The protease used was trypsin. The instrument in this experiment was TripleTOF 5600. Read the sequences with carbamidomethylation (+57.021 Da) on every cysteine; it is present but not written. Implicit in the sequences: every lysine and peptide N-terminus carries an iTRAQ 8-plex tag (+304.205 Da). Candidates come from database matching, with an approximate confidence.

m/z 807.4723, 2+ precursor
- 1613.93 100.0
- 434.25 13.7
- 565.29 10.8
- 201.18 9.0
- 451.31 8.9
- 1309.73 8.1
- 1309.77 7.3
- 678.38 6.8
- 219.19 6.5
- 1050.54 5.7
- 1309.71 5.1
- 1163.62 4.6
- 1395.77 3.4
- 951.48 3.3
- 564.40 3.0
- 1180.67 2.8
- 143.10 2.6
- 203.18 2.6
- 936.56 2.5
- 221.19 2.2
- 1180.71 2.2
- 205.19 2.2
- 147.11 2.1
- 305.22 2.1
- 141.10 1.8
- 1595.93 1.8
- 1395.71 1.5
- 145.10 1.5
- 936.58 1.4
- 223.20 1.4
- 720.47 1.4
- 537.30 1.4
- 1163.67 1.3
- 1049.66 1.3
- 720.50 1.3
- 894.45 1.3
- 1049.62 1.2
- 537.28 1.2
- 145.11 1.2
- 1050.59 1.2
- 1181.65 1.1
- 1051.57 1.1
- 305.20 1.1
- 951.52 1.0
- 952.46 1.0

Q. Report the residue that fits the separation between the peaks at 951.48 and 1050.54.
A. Peak-to-peak difference 99.06; matches valine (V), residue mass 99.07.

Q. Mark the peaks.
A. 434.25 b(1), 451.31 y(1), 537.30 a(2), 564.40 y(2), 565.29 b(2), 678.38 b(3), 720.50 y(4), 894.45 b(5), 936.56 y(6), 951.48 b(6), 1049.66 y(7), 1050.54 b(7), 1163.62 b(8), 1163.67 y(8)-NH3, 1180.71 y(8), 1613.93 prec

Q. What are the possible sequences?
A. {"EMIESGVIK": 0.99}

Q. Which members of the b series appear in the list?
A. b1, b2, b3, b5, b6, b7 and b8.